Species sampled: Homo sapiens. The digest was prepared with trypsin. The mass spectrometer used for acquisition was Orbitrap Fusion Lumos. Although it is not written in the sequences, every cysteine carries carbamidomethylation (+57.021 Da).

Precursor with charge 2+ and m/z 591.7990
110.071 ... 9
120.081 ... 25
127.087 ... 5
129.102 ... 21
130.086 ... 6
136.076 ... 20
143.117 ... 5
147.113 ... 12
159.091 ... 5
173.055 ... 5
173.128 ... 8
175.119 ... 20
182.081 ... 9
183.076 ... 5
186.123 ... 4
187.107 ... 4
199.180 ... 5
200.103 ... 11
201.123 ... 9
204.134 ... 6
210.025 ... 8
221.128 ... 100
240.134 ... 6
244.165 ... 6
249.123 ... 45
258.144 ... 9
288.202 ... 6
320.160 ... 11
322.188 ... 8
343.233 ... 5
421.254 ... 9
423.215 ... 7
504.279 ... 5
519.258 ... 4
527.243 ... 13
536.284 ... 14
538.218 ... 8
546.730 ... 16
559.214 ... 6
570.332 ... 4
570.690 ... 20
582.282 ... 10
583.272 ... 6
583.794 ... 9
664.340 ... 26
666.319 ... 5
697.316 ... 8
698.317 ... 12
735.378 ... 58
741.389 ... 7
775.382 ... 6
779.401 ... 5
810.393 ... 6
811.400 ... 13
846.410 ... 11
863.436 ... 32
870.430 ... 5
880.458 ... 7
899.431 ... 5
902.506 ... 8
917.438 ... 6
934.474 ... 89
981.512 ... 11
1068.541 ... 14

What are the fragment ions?
y1 175.119; y2 322.188; y3 421.254; y4 536.284; y5 664.340; y6 735.378; y7 863.436; y8 934.474; b2 249.123; b3 320.160; b5 519.258; y7-NH3 846.410; y7-H2O^2+ 423.215; a2 221.128; internal AQ 200.103; imm. F 120.081

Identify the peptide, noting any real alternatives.
TFAQAQDVFR
Match probability: 0.99

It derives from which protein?
Partitioning defective 3 homolog B (PARD3B, Q8TEW8), residues 266 to 275.